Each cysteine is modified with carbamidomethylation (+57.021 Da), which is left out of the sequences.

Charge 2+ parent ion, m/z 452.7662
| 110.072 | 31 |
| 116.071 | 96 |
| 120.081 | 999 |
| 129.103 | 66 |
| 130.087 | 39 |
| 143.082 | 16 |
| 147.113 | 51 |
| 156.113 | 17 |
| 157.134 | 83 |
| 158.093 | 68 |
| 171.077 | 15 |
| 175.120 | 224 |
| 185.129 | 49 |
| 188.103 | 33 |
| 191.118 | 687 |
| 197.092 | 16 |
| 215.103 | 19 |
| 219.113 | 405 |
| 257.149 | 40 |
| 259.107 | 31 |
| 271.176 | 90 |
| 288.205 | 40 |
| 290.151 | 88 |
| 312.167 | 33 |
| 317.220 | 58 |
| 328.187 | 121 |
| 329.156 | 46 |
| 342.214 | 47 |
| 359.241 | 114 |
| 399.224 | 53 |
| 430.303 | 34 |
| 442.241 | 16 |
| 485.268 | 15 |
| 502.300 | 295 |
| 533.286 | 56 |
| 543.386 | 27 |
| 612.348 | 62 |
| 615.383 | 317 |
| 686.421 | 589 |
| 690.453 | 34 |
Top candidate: AFALE(+14.02)ALR, 90%
Modified residues: methylation on E5 | Molecular formula: C42H69N11O11 | Calculated mass: 903.5178 Da | Mass error: +0.0 ppm | Matched intensity: 85% | Bond coverage: 6 of 7 | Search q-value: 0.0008 | Organism: Neurospora crassa | Precursor neutral mass: 903.518 Da | Residues the ladder does not order: A1-F2
Peak annotations: 120.08 immonium F; 191.12 a2+; 686.42 y6+; 219.11 b2+; 615.38 y5+; 502.30 y4+; 175.12 y1+; 328.19 internal ALE(+14.02); 359.24 y3+; 271.18 y2-NH3+; 290.15 b3+; 157.13 internal AL-CO; 158.09 y1-NH3+; 399.22 internal ALE(+14.02)A; 185.13 internal AL; 342.21 y3-NH3+; 288.21 y2+; 257.15 internal LE(+14.02); 215.10 internal E(+14.02)A; 197.09 internal E(+14.02)A-H2O; 485.27 y4-NH3+

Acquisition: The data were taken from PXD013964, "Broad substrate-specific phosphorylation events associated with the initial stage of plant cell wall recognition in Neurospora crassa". In terms of species, the sample is from Neurospora crassa. Recorded for this sample: strain: FGSC 2489; genotype: wild type; medium: Vogel's salts, pre-grown on 2% sucrose; treatment: cellobiose; dose: 0.5%; time: 2 minute. The proteins had been digested by trypsin. Instrument | Q Exactive.